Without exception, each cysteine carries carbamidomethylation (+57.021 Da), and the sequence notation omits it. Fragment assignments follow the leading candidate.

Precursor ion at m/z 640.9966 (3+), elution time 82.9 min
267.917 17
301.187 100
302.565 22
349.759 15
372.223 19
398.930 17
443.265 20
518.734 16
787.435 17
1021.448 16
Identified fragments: 301.187 y3, 372.223 y4, 443.265 y5, 787.435 y9, 1021.448 b8
Potential peptides:
#1 FKIDEDCLLSASVAAPGK	90%
Error: +0.9 ppm
Explained intensity: 66%
Bonds covered: 5 of 17
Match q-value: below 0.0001
Precursor neutral mass: 1919.968 Da
Order not shown by the fragments: F1-L8, S10-V13, P16-K18

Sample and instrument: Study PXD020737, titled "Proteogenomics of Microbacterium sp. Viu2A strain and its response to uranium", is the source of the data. Species of origin: Microbacterium sp. Sample details: strain: Viu2A. Cleavage enzyme: trypsin. Which instrument? Q Exactive HF.